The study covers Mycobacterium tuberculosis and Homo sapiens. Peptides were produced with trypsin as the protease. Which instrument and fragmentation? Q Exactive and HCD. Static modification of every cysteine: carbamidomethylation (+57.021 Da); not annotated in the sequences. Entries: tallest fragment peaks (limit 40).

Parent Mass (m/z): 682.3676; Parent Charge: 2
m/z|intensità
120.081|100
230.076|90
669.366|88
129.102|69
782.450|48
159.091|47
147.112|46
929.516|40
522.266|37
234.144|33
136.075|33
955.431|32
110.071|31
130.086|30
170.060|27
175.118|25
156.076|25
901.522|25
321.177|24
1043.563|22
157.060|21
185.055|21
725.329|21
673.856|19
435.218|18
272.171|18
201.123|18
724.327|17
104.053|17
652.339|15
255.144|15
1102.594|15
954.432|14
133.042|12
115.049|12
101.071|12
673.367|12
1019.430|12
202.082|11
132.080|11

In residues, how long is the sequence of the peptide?
Length: 12 residues.

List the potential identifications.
{"RLGVQDLFNSSK": "99%"}

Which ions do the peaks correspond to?
147.112 (y1), 234.144 (y2), 321.177 (y3), 435.218 (y4), 669.366 (b6), 782.450 (b7), 929.516 (b8), 1043.563 (b9), 129.102 (y1-H2O), 130.086 (y1-NH3), 652.339 (b6-NH3), 901.522 (a8), 673.367 (precursor-H2O++), 673.856 (precursor-NH3++), 202.082 (NS internal), 101.071 (immonium Q), 120.081 (immonium F)

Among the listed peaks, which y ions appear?
y1, y2, y3 and y4.

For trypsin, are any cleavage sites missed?
Cleavage did not occur after R1; the total is 1.

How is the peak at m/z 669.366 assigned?
Assignment for m/z 669.366: b6, i.e. the first 6 residues (RLGVQD), charge 1+.